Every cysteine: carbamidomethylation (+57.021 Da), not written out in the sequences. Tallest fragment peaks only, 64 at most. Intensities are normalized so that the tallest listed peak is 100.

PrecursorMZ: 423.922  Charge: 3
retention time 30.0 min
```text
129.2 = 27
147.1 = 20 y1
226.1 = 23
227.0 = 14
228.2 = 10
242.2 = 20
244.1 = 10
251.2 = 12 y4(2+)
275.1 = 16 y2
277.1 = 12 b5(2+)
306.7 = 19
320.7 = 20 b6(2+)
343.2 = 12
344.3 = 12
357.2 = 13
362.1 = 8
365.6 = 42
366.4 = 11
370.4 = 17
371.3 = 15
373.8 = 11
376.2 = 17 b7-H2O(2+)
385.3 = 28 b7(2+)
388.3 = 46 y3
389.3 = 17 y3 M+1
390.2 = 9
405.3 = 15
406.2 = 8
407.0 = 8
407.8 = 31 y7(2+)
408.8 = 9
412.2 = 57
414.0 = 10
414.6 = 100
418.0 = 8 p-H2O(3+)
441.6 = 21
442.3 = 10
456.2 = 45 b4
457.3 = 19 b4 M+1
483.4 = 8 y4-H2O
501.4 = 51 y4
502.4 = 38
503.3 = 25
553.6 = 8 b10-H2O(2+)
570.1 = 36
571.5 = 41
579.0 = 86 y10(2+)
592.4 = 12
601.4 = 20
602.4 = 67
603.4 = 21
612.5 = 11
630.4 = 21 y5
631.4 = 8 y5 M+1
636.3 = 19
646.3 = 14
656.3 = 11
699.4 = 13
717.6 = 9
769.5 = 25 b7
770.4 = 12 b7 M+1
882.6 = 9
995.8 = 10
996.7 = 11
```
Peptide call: LGREPSEIIKK
Reliability: 0.99
Matched intensity: 37% | Cleavages seen: 8 of 10 | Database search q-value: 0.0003 | Protein match: Translation initiation factor IF-2 (infB, A0A7V9Z4N4) | Protein's organism: Thermaerobacillus caldiproteolyticus | Residues whose order the peaks leave open: G2-E4

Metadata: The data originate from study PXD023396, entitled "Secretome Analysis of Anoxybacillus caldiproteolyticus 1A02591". Species sampled: Thermaerobacillus caldiproteolyticus. The sample: strain: 1A02591; material: culture supernatant (secretome); medium: casein medium (0.3% casein, 0.2% yeast extract, artificial seawater, pH 7.5); time: 12 h growth at 55°C; extract: TCA/acetone precipitated proteins, trypsin digest; genome: JAEILW000000000. Proteolysis: trypsin. Fragmentation by CID; spectra measured on LTQ Orbitrap Elite. The fragment scans are low resolution (about ±0.5 m/z).